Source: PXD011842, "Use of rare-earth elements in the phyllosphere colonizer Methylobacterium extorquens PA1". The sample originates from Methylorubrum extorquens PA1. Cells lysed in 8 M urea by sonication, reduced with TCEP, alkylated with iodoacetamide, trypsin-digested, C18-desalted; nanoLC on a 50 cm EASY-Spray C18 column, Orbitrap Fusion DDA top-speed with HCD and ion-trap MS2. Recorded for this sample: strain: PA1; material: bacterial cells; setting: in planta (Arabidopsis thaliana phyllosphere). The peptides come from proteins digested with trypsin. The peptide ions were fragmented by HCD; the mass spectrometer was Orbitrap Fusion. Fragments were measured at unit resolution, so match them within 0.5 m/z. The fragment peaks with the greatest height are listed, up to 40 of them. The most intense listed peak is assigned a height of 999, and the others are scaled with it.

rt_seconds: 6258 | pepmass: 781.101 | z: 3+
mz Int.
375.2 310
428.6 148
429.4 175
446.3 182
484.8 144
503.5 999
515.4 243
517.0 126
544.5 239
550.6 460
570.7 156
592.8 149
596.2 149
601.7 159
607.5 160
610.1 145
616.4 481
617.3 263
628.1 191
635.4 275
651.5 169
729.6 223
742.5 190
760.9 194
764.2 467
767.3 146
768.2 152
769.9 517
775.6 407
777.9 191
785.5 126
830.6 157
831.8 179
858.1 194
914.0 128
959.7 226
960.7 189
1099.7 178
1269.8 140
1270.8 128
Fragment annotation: 375.2 [y_3 +SLR] | 446.3 [y_4 +A] | 503.5 [y_5 +G] | 616.4 [y_6 +L] | 729.6 [y_7 +L] | 830.6 [y_8 +T] | 959.7 [y_9 +E] | 785.5 [b_7] | 1099.7 [b_11] | 550.6 [b_11++] | 1269.8 [b_13 +LG] | 635.4 [b_13++] | 1270.8 [b_13 13C]
Possible sequences:
1. RLPFAEAADGALGIETLLGASLR (prob. 0.99)
Mods: none
Molecular formula: C104H173N29O32
Cleavages seen: 10 of 22
Measured neutral mass: 2340.281 Da
Order not fixed by the main ion series: R1-A7, A8-A11, L12-G13, S21-R23